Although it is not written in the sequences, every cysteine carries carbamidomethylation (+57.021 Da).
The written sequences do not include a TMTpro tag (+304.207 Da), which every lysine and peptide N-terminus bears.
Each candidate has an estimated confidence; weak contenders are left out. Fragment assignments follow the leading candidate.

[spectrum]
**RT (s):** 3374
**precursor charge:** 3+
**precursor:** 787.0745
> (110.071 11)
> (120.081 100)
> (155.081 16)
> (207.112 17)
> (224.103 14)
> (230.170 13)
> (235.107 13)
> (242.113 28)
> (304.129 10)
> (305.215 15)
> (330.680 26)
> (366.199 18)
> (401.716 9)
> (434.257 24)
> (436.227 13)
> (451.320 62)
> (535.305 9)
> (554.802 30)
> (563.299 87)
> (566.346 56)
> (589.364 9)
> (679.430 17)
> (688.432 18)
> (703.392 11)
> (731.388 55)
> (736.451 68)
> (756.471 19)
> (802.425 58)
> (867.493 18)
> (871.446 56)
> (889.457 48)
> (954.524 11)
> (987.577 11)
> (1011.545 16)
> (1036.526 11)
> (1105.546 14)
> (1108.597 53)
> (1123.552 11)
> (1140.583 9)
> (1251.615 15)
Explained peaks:
451.320,y1
566.346,y2
679.430,y3
736.451,y4
867.493,y5
954.524,y6
1011.545,y7
1108.597,y8
554.802,y8++
434.257,b1
563.299,b2
731.388,b4
802.425,b5
889.457,b6
1036.526,b7
1123.552,b8
1251.615,b9
871.446,b6-H2O
1105.546,b8-H2O
535.305,a2
703.392,a4
155.081,internal-PG
207.112,internal-SF-CO
224.103,internal-PGS-H2O
235.107,internal-SF
242.113,internal-PGS
120.081,imm F
305.215,cleaved tag
Best candidate: EEPAASFSQPGSMGLDK
Conf.: very high
Mods: only the fixed ones; Calculated mass: 2358.2023 Da; Error: -0.2 ppm; Explained intensity: 85%; Backbone bonds with an ion: 15 of 16; Protein: Multiple coagulation factor deficiency protein 2 (MCFD2, Q8NI22); Residues: 27-43; Protein's organism: Homo sapiens; Precursor neutral mass: 2358.202 Da

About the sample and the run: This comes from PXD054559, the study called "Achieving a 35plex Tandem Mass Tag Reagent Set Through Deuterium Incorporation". Species: Homo sapiens. For digestion, trypsin was used. Fragmentation = HCD.